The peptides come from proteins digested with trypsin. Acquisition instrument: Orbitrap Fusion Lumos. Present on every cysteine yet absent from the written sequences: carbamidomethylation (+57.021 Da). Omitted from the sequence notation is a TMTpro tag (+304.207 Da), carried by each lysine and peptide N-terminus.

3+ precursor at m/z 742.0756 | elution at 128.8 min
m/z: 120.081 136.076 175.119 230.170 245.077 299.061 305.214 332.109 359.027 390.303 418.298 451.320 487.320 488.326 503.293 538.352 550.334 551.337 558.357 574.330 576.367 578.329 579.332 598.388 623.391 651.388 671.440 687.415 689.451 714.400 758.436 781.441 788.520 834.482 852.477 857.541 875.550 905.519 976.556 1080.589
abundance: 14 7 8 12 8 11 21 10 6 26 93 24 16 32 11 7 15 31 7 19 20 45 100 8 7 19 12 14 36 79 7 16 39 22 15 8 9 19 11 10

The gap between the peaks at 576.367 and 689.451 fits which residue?
The gap amounts to 113.084; the matching residue is leucine or isoleucine (L/I) at residue mass 113.084.

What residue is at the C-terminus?
R, arginine.

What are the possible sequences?
IASLVSEDEAAFLASLQR (99%)

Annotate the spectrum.
175.119 y(1), 503.293 y(4), 574.330 y(5), 687.415 y(6), 834.482 y(7), 905.519 y(8), 976.556 y(9), 418.298 b(1), 576.367 b(3), 689.451 b(4), 788.520 b(5), 875.550 b(6), 558.357 b(3)-H2O, 671.440 b(4)-H2O, 857.541 b(6)-H2O, 390.303 a(1), 245.077 internal ED, 332.109 internal SED, 120.081 immonium F, 305.214 whole tag

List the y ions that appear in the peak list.
y1, y4, y5, y6, y7, y8 and y9.

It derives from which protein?
Alanine--tRNA ligase, mitochondrial (Aars2, Q14CH7), residues 392 to 409.

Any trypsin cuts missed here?
Count: 0.

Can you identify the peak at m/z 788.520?
For m/z 788.520, the assignment is b(5): the first 5 residues (IASLV), charge 1+.